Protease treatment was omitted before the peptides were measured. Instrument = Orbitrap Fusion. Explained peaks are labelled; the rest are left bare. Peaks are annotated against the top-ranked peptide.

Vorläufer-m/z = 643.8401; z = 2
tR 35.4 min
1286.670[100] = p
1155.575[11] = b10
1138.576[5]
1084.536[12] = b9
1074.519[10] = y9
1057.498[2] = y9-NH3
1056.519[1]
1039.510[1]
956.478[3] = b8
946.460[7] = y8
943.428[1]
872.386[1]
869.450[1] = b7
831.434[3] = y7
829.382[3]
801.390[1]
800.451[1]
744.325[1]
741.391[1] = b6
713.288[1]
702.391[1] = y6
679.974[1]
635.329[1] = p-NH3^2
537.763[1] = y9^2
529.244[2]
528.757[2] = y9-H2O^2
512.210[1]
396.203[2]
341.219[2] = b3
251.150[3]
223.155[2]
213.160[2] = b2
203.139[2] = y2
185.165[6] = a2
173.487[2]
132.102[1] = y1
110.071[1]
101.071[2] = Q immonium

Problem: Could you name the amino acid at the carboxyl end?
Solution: L/I = leucine or isoleucine.

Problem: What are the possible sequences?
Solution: VLQDERQSQAL (99%)

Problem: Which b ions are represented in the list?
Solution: b2, b3, b6, b7, b8, b9 and b10.